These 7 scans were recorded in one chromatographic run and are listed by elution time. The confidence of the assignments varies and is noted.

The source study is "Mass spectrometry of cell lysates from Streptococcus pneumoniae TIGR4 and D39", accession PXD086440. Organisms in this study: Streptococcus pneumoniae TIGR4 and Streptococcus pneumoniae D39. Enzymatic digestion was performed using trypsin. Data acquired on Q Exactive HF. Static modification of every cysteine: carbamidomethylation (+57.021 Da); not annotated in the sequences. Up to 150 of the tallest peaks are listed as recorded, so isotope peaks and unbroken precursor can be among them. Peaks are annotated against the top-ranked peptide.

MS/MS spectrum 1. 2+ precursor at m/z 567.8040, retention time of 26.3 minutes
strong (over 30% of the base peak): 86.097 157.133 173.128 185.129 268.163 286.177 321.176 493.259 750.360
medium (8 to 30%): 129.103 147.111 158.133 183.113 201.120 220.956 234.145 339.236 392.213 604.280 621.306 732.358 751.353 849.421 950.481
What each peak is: 147.11 y1+ +K, 234.15 y2+ +S, 321.18 y3+ +S, 392.21 y4+ +A, 493.26 y5+ +T, 621.31 y6+ +Q, 750.36 y7+ +E, 849.42 y8+ +V, 950.48 y9+ +T, 185.13 b2+ +LA, 286.18 b3+ +T, 129.10 y1-H2O+, 604.28 y6-NH3+, 732.36 y7-H2O+, 268.16 b3-H2O+, 157.13 a2+, 86.10 imm(L/I)
Best match: LATVEQTASSK - near certain

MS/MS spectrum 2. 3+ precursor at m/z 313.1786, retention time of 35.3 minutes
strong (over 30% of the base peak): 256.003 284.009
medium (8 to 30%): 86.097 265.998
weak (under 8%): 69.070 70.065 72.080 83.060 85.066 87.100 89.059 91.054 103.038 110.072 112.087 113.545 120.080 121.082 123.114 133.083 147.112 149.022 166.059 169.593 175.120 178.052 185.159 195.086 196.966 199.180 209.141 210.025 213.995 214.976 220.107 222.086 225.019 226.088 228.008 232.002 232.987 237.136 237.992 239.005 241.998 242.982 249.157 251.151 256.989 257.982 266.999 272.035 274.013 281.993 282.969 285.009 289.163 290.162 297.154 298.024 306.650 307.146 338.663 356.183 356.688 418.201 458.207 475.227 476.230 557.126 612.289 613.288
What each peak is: 175.12 y1+ +R, 289.16 y2+ +N, 418.20 y3+ +E, 475.23 y4+ +G, 612.29 y5+ +H, 306.65 y5++, 356.18 y6++ +V, 458.21 y4-NH3+, 199.18 a2+, 72.08 imm(V), 86.10 imm(L/I), 110.07 imm(H), 112.09 imm(R-NH3), 87.10 imm(L/I) isotope, 356.69 y6++ isotope, 476.23 y4+ isotope, 613.29 y5+ isotope
Best match: IIVHGENR - very likely

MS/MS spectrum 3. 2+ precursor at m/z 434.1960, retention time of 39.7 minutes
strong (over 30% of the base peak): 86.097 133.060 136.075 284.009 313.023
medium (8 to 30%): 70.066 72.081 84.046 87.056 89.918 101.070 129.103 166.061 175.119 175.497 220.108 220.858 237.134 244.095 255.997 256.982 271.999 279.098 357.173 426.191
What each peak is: 133.06 y1+ +N, 244.10 b2+ +QD, 357.17 b3+ +L, 279.10 y2-NH3+, 426.19 b4-H2O+, 101.07 a1+, 84.05 imm(Q-NH3), 86.10 imm(L/I), 87.06 imm(N), 136.08 imm(Y)
Best match: QDLSQYN - toss-up

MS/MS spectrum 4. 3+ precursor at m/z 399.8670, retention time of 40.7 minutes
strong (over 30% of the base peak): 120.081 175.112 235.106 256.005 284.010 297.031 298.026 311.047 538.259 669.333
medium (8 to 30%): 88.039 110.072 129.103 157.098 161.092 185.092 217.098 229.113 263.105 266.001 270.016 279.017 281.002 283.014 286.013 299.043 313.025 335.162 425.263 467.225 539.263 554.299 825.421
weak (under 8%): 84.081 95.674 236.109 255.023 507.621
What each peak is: 425.26 y3+ +HLR, 554.30 y4+ +E, 669.33 y5+ +D, 825.42 y7+ +GV, 185.09 b2+ +SP, 157.10 a2+, 88.04 imm(D), 110.07 imm(H)
Best match: SPTSGVDEHLR - very likely

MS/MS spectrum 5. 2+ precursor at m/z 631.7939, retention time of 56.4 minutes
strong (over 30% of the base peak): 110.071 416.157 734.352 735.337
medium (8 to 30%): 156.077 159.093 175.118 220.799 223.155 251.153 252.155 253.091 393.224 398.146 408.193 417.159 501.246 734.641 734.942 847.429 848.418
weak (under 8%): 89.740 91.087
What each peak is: 175.12 y1+ +R, 393.22 y3+ +AF, 734.35 y6+ +PED, 847.43 y7+ +L, 416.16 b3+ +YDH, 398.15 b3-H2O+, 253.09 DH internal, 110.07 imm(H), 417.16 b3+ isotope
Best match: YDHLPEDAFR - very likely

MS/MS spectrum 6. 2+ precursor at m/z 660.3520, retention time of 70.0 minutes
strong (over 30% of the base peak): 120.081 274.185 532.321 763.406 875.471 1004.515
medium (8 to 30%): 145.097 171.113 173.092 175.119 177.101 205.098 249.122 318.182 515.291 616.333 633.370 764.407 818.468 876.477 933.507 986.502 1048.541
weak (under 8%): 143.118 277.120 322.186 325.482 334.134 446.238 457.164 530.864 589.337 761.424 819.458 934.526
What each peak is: 175.12 y1+ +R, 274.19 y2+ +V, 446.24 y4+ +GD, 616.33 y6+ +AV, 763.41 y7+ +F, 933.51 y9+ +GI, 1048.54 y10+ +D, 173.09 b2+ +TA, 145.10 a2+, 120.08 imm(F), 764.41 y7+ isotope
Best match: TAVDGIFAVGDVR - near certain
Looks chimeric with: LGFEGGQTPLFR, charge 2, m/z 661.35; its peaks: 171.11 b2+, 318.18 b3+, 322.19 y2+, 532.32 y4+, 633.37 y5+, 761.42 y6+, 875.47 y8+, 1004.52 y9+

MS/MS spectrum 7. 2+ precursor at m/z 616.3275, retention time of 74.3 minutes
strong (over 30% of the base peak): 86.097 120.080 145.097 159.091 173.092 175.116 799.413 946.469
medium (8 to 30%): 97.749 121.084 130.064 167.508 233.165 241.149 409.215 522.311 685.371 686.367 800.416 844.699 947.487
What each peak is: 175.12 y1+ +R, 409.22 y3+ +YA, 522.31 y4+ +L, 685.37 y5+ +Y, 799.41 y6+ +N, 946.47 y7+ +F, 173.09 b2+ +TA, 145.10 a2+, 86.10 imm(L/I), 120.08 imm(F), 800.42 y6+ isotope
Best match: TALFNYLYAR - near certain